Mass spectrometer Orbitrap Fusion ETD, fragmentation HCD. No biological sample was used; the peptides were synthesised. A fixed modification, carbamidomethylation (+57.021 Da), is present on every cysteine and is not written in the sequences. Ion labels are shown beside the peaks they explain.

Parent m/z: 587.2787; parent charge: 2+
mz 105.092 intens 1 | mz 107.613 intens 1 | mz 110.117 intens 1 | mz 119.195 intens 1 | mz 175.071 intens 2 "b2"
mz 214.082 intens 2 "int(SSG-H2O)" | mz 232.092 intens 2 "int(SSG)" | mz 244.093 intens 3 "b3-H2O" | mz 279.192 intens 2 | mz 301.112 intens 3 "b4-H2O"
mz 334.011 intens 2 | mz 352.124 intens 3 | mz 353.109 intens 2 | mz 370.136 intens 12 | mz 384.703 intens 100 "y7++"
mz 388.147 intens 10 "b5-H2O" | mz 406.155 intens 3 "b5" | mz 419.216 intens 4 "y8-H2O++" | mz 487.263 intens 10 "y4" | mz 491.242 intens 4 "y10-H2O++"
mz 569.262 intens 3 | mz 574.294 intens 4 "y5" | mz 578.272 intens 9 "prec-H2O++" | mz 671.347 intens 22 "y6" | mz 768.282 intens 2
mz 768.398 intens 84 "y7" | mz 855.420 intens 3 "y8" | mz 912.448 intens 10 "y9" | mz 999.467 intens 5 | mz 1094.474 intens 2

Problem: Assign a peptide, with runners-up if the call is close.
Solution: SSSGSPPSPQSR (confidence 0.99)

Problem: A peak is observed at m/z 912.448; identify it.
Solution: At m/z 912.448: y9, corresponding to the last 9 residues (GSPPSPQSR), charge 1+.

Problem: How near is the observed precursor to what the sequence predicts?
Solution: Calculated m/z: 587.2784; error: +0.6 ppm.